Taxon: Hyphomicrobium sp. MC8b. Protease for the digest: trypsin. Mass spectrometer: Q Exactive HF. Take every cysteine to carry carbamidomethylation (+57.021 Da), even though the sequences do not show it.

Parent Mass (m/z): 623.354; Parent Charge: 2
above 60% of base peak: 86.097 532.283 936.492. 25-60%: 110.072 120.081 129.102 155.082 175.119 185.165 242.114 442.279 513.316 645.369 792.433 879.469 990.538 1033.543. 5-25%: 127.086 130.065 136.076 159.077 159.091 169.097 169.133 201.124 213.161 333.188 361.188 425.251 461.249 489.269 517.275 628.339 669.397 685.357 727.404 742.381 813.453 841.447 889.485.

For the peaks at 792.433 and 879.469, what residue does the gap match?
Measured gap 87.036 versus residue mass 87.032: a match to serine (S).

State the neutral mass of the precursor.
Subtract 1.00728 from the m/z and multiply the result by 2: 1244.693 Da.

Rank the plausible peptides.
  VIPGSFLAQTGR | 0.99

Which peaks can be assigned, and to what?
imm. L/I at 86.097; y(9) at 936.492; y(5) at 532.283; a(2) at 185.165; y(10) at 1033.543; imm. F at 120.081; y(1) at 175.119; int(PG) at 155.082; y(6) at 645.369; y(8) at 879.469; int(PGS) at 242.114; y(7) at 792.433; y(4) at 461.249; y(6)-NH3 at 628.339; int(PG-CO) at 127.086; y(3) at 333.188; y(10)++ at 517.275; int(TG) at 159.077; b(2) at 213.161

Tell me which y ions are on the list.
y1, y3, y4, y5, y6, y7, y8, y9 and y10.